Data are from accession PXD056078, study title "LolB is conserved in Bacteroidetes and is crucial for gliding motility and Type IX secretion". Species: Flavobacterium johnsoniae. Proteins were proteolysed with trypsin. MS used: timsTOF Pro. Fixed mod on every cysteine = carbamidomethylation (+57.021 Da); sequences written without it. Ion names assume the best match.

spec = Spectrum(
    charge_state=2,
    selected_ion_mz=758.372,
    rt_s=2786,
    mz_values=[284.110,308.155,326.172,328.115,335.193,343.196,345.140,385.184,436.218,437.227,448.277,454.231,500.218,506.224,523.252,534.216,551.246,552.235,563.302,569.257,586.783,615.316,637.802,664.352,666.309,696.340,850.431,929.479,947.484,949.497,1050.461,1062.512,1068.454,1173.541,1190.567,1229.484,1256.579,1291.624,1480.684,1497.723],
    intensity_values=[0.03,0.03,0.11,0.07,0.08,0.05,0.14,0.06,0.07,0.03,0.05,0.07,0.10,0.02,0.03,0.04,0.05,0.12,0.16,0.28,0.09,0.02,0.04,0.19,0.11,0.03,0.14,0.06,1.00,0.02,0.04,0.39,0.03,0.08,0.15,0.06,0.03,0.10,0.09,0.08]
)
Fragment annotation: 326.172 is b3, 335.193 is y3, 343.196 is internal-LTQ, 345.140 is internal-TQD, 436.218 is b4-H2O, 448.277 is y4, 454.231 is b4, 500.218 is internal-DPWT, 551.246 is b5-H2O, 552.235 is b5-NH3, 563.302 is y5, 569.257 is b5, 586.783 is y10-H2O++, 637.802 is y11-NH3++, 664.352 is y6, 666.309 is b6, 850.431 is y7, 929.479 is y8-H2O, 947.484 is y8, 1050.461 is b9-H2O, 1062.512 is y9, 1173.541 is y10-NH3, 1190.567 is y10, 1291.624 is y11
What it could be:
1) (pyro)-QLTQDPWTDITSK	0.99
Monoisotopic mass: 1514.7253 Da; Explained intensity: 84%; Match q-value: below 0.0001; Measured neutral mass: 1514.729 Da; Residues the ladder does not order: Q1-L2, T11-K13